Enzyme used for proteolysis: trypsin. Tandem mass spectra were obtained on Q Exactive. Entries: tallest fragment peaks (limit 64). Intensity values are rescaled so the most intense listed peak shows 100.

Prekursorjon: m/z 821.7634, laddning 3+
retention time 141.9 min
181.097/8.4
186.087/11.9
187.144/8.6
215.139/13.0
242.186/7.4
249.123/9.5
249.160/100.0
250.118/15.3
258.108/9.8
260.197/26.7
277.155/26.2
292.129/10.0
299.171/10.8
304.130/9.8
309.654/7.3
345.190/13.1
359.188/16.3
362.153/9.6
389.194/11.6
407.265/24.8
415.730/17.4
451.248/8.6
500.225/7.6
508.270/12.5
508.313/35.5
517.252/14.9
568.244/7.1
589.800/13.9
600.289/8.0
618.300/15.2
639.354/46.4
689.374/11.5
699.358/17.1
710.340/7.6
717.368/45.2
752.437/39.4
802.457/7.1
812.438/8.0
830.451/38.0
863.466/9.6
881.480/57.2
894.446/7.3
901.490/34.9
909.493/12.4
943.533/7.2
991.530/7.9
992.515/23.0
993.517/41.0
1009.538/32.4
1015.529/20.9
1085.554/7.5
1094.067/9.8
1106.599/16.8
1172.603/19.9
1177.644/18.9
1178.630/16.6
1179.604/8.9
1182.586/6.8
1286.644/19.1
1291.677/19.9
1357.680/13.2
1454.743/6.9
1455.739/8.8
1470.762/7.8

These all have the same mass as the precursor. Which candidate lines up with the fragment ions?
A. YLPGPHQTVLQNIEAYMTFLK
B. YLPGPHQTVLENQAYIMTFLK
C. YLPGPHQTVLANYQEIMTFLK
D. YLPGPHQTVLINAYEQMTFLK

Answer C: YLPGPHQTVLANYQEIMTFLK. Matched b and y ions per candidate: 11 for A, 12 for B, 19 for C and 11 for D.

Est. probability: 99%
Peak assignments: y2 (260.197), y3 (407.265), y4 (508.313), y5 (639.354), y6 (752.437), y7 (881.480), y8 (1009.538), y9 (1172.603), y10 (1286.644), y11 (1357.680), y12 (1470.762), y19++ (1094.067), b2 (277.155), b8 (894.446), b9 (993.517), b10 (1106.599), b11 (1177.644), b12 (1291.677), b13 (1454.743), y2-H2O (242.186), y7-H2O (863.466), y8-H2O (991.530), y8-NH3 (992.515), y19-NH3++ (1085.554), a2 (249.160), int(AN) (186.087), int(TF) (249.123), int(QE) (258.108), int(YQ) (292.129), int(LAN) (299.171), int(PGPH) (389.194), int(PGPHQ) (517.252), int(PGPHQT) (618.300), b13 isotope (1455.739)